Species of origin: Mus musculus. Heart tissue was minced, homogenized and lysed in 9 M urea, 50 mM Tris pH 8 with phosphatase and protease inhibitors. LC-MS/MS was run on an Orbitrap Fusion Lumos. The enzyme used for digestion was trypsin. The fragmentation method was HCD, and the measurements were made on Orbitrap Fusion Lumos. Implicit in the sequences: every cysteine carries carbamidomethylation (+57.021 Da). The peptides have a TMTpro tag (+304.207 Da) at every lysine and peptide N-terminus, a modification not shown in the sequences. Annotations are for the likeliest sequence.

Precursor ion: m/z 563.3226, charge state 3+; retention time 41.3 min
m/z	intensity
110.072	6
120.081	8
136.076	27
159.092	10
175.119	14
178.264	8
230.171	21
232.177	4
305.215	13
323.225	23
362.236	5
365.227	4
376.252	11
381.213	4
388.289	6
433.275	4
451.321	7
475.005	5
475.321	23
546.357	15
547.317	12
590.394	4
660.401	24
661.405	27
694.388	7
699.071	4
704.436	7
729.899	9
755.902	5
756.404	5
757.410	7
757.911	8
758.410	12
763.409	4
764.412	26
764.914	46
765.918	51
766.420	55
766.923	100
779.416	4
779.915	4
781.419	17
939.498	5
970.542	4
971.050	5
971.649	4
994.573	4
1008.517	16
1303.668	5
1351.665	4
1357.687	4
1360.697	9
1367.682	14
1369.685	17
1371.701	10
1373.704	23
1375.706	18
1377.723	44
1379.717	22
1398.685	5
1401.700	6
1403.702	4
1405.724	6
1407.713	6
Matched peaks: imm. F 120.081, imm. W 159.092, y1+ 175.119, tag ion 305.215, b1+ 362.236, b2+ 433.275, b3+ 547.317, y2-NH3+ 590.394, b4+ 694.388, y3-NH3+ 704.436, b5-H2O+ 763.409, b5+ 781.419, y5+ 994.573
Top hit: GANFSWNKR (prob. 0.85)
Elemental formula: C64[13C]14H120N18[15N]4O19
Theoretical neutral mass: 1686.9451 Da
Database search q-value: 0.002
Protein: NADH dehydrogenase [ubiquinone] iron-sulfur protein 4, mitochondrial (Ndufs4, Q9CXZ1)
Protein positions: 161-169
Organism: Mus musculus
Neutral mass: 1686.946 Da
Specificity: one end was not made by the enzyme